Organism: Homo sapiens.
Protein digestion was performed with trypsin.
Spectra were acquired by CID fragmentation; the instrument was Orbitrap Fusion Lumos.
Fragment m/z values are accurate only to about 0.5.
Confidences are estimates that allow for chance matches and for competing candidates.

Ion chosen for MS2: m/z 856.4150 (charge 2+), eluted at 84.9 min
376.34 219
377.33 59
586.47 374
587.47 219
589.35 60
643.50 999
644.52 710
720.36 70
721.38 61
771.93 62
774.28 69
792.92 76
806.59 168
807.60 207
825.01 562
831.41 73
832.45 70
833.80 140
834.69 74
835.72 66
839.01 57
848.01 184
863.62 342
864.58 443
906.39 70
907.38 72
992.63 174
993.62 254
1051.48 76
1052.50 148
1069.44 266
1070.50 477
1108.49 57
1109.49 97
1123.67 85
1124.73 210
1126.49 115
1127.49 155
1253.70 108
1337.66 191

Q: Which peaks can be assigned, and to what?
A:
* 376.34 = y1
* 377.33 = y1 M+1
* 586.47 = y3
* 589.35 = b5
* 643.50 = y4
* 720.36 = b6
* 806.59 = y5
* 831.41 = b7-H2O
* 863.62 = y6
* 906.39 = b8
* 992.63 = y7
* 1051.48 = b9-H2O
* 1069.44 = b9
* 1108.49 = b10-H2O
* 1109.49 = b10-NH3
* 1123.67 = y8
* 1126.49 = b10

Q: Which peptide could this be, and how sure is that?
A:
1. LGC(cam)EEMEGYGPLK(tmt) | secure

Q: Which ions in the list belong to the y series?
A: y1, y3, y4, y5, y6, y7 and y8.